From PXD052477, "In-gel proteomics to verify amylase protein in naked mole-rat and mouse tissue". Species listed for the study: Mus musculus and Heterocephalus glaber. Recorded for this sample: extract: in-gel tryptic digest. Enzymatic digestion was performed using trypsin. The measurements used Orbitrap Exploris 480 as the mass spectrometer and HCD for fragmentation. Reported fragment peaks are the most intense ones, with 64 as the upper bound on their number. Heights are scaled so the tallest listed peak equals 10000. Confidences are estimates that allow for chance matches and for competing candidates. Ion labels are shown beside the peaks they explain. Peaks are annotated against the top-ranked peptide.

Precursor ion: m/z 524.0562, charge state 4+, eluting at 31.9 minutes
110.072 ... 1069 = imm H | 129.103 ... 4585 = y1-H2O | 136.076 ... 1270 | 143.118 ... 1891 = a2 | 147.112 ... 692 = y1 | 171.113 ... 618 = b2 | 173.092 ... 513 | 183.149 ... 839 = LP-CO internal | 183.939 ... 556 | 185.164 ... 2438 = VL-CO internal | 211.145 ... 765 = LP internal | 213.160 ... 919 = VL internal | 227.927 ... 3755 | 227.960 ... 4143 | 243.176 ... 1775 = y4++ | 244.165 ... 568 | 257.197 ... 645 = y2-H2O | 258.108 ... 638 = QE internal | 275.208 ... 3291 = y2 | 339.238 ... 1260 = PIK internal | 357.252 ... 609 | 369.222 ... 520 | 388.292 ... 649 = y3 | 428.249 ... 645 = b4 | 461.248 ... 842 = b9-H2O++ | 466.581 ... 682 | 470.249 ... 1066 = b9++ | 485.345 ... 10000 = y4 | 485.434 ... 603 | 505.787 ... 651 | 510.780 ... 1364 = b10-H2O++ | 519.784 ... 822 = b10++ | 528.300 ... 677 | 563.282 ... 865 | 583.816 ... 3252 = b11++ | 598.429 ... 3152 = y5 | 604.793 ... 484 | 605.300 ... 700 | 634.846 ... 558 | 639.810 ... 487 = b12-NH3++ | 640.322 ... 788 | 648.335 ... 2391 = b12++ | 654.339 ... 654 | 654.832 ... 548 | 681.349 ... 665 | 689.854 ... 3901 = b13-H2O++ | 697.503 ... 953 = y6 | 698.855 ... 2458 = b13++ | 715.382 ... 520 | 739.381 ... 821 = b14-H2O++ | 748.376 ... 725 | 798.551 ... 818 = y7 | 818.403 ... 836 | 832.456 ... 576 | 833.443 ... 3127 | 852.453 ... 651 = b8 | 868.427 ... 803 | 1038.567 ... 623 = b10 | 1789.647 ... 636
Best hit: AVKESSIHSVQETVLPIKK
Reliability: confident, 99%
Modifications: none
Matched intensity: 68%
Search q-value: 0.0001
From protein: Methyl-CpG-binding protein 2 (Mecp2, A0AAX6SES9)
Measured neutral mass: 2092.196 Da
Order taken from the database: A1-V2, K3-E4, S5-H8